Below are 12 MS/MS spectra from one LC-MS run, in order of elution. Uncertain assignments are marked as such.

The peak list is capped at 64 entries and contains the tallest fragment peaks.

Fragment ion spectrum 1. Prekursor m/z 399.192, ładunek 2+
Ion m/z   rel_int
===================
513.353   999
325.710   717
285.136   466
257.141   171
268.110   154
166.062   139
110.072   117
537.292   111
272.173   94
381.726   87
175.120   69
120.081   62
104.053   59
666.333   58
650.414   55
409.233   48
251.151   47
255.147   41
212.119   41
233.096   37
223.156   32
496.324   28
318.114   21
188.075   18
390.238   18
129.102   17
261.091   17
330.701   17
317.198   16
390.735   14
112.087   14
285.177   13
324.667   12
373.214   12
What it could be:
1. MEGAPHR [about even, 55%]
2. MEGAHPR [less likely, 5%]
3. none of these [about even, 40%]
The peaks leave doubt about the order of one residue pair.
Peak identities, assuming the first: 110.072 imm. H, 537.292 y5, 175.120 y1, 104.053 imm. M, 666.333 y6, 409.233 y3, 233.096 a2, 318.114 b3, 261.091 b2, 112.087 imm. R-NH3, 324.667 y6-H2O 2+

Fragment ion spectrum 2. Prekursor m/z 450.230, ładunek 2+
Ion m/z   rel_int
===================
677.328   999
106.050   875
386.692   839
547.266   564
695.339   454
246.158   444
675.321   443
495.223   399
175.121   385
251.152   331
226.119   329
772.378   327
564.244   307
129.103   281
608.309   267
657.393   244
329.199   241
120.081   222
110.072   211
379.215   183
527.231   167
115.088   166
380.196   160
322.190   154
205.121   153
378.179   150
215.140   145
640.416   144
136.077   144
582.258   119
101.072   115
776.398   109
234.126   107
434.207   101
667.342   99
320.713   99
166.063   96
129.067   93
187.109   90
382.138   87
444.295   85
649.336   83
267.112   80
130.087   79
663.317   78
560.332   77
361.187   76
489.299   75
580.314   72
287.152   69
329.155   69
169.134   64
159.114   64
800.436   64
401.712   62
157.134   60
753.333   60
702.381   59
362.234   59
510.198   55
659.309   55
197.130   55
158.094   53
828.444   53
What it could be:
1. IHEDLSVS [almost certain, 99%]
Modified residues: none
Share of listed intensity explained: 35%
Residues whose order the peaks leave open: I1-H2
Peak identities: 677.328 b6-H2O, 106.050 y1, 695.339 b6, 495.223 b4, 251.152 b2, 608.309 b5, 110.072 imm. H, 380.196 b3, 205.121 y2, 776.398 b7-H2O, 667.342 a6, 187.109 y2-H2O, 382.138 int(HED), 580.314 a5

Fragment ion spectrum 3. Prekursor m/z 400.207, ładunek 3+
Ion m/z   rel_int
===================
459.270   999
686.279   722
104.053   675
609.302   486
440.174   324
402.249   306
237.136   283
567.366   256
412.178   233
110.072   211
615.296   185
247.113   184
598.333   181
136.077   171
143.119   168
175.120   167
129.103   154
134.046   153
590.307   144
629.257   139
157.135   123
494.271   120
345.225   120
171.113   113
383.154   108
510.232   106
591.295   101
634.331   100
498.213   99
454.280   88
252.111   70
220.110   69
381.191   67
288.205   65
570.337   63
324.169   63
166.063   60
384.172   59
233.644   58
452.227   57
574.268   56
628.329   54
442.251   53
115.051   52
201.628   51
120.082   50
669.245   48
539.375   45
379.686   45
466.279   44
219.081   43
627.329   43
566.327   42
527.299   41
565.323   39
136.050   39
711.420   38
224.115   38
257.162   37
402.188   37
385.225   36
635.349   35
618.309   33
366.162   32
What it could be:
1. VHSGIDMGGGIR [more likely than not, 75%]
2. none of these [less likely, 25%]
Peak identities: 459.270 y5, 104.053 imm. M, 609.302 b6, 402.249 y4, 237.136 b2, 110.072 imm. H, 143.119 int(GI-CO), 175.120 y1, 590.307 y6, 494.271 b5, 345.225 y3, 171.113 int(GI), 591.295 b6-H2O, 381.191 b4, 288.205 y2, 324.169 b3, 115.051 int(GG), 201.628 y4 2+, 466.279 a5, 385.225 y4-NH3

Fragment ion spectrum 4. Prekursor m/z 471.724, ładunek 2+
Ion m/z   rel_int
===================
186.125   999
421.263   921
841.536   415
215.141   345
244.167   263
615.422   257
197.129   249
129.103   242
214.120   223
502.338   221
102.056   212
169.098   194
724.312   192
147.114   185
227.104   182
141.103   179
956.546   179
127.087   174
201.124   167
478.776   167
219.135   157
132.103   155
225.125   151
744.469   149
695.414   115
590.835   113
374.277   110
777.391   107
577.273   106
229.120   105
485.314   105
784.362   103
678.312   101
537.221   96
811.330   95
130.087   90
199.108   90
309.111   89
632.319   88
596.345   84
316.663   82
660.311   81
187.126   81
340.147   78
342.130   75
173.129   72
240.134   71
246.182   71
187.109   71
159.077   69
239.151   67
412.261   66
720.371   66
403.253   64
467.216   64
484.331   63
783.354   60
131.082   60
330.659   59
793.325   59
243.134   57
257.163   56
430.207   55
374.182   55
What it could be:
1. TGDRFM(+15.99)SL [more likely than not, 75%]
2. none of these [less likely, 25%]
Peak identities: 724.312 b6, 201.124 y2-H2O, 219.135 y2, 132.103 y1, 777.391 y7-CH4SO, 577.273 b5, 784.362 y6, 811.330 b7, 660.311 b6-CH4SO, 159.077 b2, 720.371 y6-CH4SO, 783.354 a7, 131.082 a2, 793.325 b7-H2O, 430.207 b4

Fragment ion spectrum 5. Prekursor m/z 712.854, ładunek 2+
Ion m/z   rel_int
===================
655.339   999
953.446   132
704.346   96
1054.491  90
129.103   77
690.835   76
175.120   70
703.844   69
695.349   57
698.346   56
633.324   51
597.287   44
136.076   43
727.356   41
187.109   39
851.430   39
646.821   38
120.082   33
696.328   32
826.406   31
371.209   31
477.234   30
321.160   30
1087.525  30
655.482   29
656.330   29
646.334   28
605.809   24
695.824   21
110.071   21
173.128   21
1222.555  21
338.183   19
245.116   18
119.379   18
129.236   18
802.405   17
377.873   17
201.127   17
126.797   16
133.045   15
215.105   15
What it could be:
1. DVRTPEQFNYR [almost certain, 99%]
Modified residues: none
Share of listed intensity explained: 77%
Protein: NADPH-dependent 2,4-dienoyl-CoA reductase, sulfur reductase (SAMN02745219_01747, A0A1M6GIJ0)
Residues: 481-491
Residues whose order the peaks leave open: P5-E6, F8-N9
Peak identities: 655.339 y10 2+, 953.446 y7, 704.346 precursor-NH3 2+, 1054.491 y8, 175.120 y1, 703.844 precursor-H2O 2+, 698.346 b6, 597.287 y9-NH3 2+, 136.076 imm. Y, 727.356 y5, 187.109 a2, 646.821 y10-NH3 2+, 120.082 imm. F, 826.406 b7, 371.209 b3, 477.234 y7 2+, 321.160 y2-NH3, 1087.525 b9, 646.334 y10-H2O 2+, 605.809 y9 2+, 338.183 y2, 215.105 b2

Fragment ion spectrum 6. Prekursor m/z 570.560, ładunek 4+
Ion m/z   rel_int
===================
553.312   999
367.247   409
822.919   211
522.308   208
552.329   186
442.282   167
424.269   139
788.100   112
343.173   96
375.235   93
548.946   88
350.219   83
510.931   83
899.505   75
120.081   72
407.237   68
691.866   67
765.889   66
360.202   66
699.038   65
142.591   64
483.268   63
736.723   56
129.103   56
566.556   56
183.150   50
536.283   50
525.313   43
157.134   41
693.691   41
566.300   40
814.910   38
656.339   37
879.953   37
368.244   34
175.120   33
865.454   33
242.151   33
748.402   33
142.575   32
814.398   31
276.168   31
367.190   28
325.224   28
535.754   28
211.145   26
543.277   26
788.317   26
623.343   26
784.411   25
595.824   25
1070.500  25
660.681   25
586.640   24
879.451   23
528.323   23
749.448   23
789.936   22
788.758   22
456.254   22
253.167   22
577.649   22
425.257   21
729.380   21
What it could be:
1. ALDRAEQLHRPQDNIFVTR [almost certain, 99%]
Modified residues: none
Share of listed intensity explained: 34%
Protein: NAD(P)-dependent iron-only hydrogenase catalytic subunit (SAMN02745219_02958, A0A1M6KRP4)
Residues: 531-549
Residues whose order the peaks leave open: A5-E6, P11-D13
Peak identities: 822.919 b14 2+, 522.308 y4, 343.173 int(DRA), 375.235 y3, 548.946 b14 3+, 510.931 b13 3+, 120.081 imm. F, 691.866 y11 2+, 765.889 b13 2+, 699.038 y17 3+, 736.723 y18 3+, 566.556 precursor-NH3 4+ isotope, 536.283 y9-H2O 2+, 157.134 a2, 566.300 precursor-NH3 4+, 656.339 b6, 879.953 b15 2+ isotope, 175.120 y1, 748.402 y12 2+, 814.398 b14-NH3 2+, 276.168 y2, 623.343 y10 2+, 595.824 b10 2+, 660.681 y16 3+, 586.640 b15 3+, 879.451 b15 2+, 456.254 b4

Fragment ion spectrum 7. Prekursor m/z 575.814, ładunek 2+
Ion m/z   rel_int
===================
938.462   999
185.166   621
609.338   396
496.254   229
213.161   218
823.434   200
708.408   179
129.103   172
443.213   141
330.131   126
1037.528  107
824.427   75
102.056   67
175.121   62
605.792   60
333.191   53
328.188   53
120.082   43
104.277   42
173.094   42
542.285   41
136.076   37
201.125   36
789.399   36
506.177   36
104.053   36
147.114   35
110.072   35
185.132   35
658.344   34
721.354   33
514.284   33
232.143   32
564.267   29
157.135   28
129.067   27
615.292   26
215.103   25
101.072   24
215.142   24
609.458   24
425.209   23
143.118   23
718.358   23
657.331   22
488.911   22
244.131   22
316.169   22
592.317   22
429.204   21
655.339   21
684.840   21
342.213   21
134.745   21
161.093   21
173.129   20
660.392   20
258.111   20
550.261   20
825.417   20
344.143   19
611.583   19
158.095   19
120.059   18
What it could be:
1. LVDDVIYTGR [almost certain, 99%]
Modified residues: none
Share of listed intensity explained: 71%
Residues whose order the peaks leave open: none
Peak identities: 938.462 y8, 185.166 a2, 609.338 y5, 496.254 y4, 213.161 b2, 823.434 y7, 708.408 y6, 443.213 b4, 330.131 int(VDD), 1037.528 y9, 175.121 y1, 333.191 y3, 328.188 b3, 542.285 b5, 136.076 imm. Y, 232.143 y2, 215.103 int(VD), 425.209 b4-H2O, 592.317 y5-NH3, 158.095 y1-NH3

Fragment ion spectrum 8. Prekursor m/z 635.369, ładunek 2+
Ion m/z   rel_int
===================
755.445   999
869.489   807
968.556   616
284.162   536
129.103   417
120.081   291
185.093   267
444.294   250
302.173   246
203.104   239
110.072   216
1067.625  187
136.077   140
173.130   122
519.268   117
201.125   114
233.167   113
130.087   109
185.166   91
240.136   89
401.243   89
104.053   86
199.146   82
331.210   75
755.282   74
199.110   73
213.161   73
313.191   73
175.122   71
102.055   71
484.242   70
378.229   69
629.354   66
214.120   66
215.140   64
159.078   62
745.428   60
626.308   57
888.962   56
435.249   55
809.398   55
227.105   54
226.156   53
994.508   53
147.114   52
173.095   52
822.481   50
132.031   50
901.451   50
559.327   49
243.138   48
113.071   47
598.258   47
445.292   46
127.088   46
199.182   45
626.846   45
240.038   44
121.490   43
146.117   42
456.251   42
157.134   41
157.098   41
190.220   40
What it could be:
1. TTVVNPVDIGVR [highly likely, 90%]
Modified residues: none
Share of listed intensity explained: 65%
Protein: FAD-dependent protein C-terminal domain-containing protein (SAMN02745219_00819, A0A1M6D481)
Residues: 225-236
Residues whose order the peaks leave open: P6-V7, G10-V11
Peak identities: 755.445 y7, 869.489 y8, 968.556 y9, 284.162 b3-H2O, 129.103 int(GV-CO), 185.093 b2-H2O, 444.294 y4, 302.173 b3, 203.104 b2, 1067.625 y10, 173.130 int(TV-CO), 201.125 int(TV), 401.243 b4, 199.146 int(VV), 331.210 y3, 313.191 int(VVN), 175.122 y1, 378.229 y7 2+, 214.120 int(VN), 435.249 y8 2+, 559.327 y5, 626.846 precursor-NH3 2+, 157.098 int(GV)

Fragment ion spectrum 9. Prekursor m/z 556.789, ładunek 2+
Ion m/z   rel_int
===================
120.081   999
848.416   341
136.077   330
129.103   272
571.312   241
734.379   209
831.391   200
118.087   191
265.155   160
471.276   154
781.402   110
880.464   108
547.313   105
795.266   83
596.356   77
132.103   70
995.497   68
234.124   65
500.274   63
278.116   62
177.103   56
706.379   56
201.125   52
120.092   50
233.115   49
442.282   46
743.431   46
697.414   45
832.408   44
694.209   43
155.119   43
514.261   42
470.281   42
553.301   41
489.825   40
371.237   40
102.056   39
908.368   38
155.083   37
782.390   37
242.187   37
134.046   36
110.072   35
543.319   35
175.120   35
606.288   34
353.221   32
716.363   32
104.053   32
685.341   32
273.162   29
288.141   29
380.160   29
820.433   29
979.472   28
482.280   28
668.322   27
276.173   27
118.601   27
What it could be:
1. KIEEAYNFV [almost certain, 99%]
Modified residues: none
Share of listed intensity explained: 58%
Protein: Small ribosomal subunit protein uS2 (rpsB, A0A1M6B2R9)
Residues: 49-57
Residues whose order the peaks leave open: K1-I2
Peak identities: 120.081 imm. F, 848.416 b7, 136.077 imm. Y, 571.312 b5, 734.379 b6, 831.391 b7-NH3, 118.087 y1, 265.155 y2, 995.497 b8, 500.274 b4, 278.116 int(YN), 706.379 a6, 553.301 b5-H2O, 102.056 imm. E, 242.187 b2, 543.319 a5, 353.221 b3-H2O, 716.363 b6-H2O

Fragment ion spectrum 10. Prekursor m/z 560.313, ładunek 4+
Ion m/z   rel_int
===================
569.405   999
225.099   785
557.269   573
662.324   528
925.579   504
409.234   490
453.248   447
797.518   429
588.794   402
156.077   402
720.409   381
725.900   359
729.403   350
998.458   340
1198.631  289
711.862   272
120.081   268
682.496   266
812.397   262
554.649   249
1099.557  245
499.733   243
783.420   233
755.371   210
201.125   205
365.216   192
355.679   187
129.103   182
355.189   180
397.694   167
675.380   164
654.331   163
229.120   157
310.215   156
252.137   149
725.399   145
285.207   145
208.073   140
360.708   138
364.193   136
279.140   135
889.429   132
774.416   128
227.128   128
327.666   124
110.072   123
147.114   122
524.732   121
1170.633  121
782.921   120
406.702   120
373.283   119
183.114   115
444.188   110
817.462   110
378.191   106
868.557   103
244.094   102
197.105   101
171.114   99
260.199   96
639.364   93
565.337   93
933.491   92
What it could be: unassigned

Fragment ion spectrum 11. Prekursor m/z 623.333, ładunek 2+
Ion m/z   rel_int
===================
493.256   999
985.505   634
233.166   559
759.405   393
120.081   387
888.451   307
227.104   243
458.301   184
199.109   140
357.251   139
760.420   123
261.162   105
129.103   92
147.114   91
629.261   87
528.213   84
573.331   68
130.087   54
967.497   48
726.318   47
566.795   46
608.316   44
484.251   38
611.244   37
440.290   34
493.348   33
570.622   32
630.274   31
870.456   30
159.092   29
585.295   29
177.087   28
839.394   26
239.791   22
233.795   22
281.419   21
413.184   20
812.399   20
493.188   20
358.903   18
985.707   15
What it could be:
1. LFPEWDTPIK [almost certain, 99%]
Modified residues: none
Share of listed intensity explained: 90%
Protein: Glutamate synthase (NADPH/NADH) small chain (SAMN02745219_02206, A0A1M6I5E3)
Residues: 273-282
Residues whose order the peaks leave open: P8-I9
Peak identities: 493.256 y8 2+, 985.505 y8, 233.166 a2, 759.405 y6, 120.081 imm. F, 888.451 y7, 227.104 int(PE), 458.301 y4, 199.109 int(TP), 357.251 y3, 261.162 b2, 129.103 y1-H2O, 147.114 y1, 629.261 int(PEWDT), 528.213 int(PEWD), 573.331 y5, 130.087 y1-NH3, 967.497 y8-H2O, 726.318 int(PEWDTP), 566.795 y9 2+, 484.251 y8-H2O 2+, 440.290 y4-H2O, 159.092 imm. W, 413.184 int(PEW)

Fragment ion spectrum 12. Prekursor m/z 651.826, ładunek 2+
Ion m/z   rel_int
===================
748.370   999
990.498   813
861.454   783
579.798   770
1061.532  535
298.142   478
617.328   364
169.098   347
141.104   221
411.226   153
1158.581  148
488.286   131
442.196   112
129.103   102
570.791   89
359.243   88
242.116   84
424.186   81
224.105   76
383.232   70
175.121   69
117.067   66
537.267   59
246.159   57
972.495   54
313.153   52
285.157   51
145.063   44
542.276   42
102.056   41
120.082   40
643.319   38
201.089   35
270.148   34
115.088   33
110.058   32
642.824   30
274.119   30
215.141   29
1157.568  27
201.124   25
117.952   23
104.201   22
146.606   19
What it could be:
1. GSPAEIMEEIAR [almost certain, 99%]
Modified residues: none
Share of listed intensity explained: 93%
Protein: Formate dehydrogenase (NADP) alpha subunit (SAMN02745219_03250, A0A1M6LVE9)
Residues: 340-351
Residues whose order the peaks leave open: G1-S2
Peak identities: 748.370 y6, 990.498 y8, 861.454 y7, 579.798 y10 2+, 1061.532 y9, 298.142 int(PAE), 617.328 y5, 169.098 int(PA), 141.104 int(PA-CO), 411.226 int(PAEI), 1158.581 y10, 488.286 y4, 442.196 b5, 570.791 y10-H2O 2+, 359.243 y3, 242.116 b3, 424.186 b5-H2O, 224.105 b3-H2O, 175.121 y1, 117.067 a2, 537.267 b6-H2O, 246.159 y2, 972.495 y8-H2O, 313.153 b4, 285.157 a4, 145.063 b2, 102.056 imm. E, 643.319 precursor-NH3 2+, 201.089 int(AE), 642.824 precursor-H2O 2+

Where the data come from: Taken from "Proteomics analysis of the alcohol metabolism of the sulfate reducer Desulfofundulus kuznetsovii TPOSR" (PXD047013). Origin (species): Desulfofundulus sp. TPOSR. Conditions of this sample: strain: TPOSR (DSM 110707); genome: GCF_011393055.1; material: cells; time: mid-exponential phase. Digestion protease: trypsin. Tandem mass spectra were obtained on Orbitrap Exploris 480 by means of HCD fragmentation.